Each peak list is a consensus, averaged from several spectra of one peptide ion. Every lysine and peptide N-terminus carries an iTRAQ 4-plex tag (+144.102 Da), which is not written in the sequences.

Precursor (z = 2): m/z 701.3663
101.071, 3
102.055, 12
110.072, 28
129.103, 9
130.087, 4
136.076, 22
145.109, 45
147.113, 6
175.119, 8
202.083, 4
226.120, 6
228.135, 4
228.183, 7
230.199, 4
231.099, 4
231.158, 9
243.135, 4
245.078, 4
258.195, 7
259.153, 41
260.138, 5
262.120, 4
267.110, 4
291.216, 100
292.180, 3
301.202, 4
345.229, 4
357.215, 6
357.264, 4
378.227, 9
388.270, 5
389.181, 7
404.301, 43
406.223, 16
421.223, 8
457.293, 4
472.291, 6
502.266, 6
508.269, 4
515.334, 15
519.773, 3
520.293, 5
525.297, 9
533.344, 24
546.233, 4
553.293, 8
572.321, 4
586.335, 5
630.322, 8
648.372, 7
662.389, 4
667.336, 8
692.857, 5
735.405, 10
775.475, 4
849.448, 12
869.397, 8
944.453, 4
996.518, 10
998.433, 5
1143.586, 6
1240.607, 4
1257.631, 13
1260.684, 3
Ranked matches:
- NFFNSDEIK 99%
Mods: only the fixed ones | Molecular formula: C58[13C]6H96N14[15N]2O19 | Cleavages seen: 8 of 8 | Residues whose order the peaks leave open: none
Fragment ions:
- y1, 291.216
- y2, 404.301
- y3, 533.344
- y4, 648.372
- y5, 735.405
- y6, 849.448
- y7, 996.518
- y8, 1143.586
- b1, 259.153
- b2, 406.223
- b3, 553.293
- b4, 667.336
- b6, 869.397
- b7, 998.433
- y3-H2O, 515.334
- a1, 231.158
- a2, 378.227
- a3, 525.297
- precursor-NH3^2, 692.857
- int. NS, 202.083
- int. EI, 243.135
- int. DE, 245.078
- int. FN, 262.120
- imm E, 102.055
- intact tag, 145.109

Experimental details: The sample material stems from Plasmodium falciparum. Ion dissociation was performed by HCD.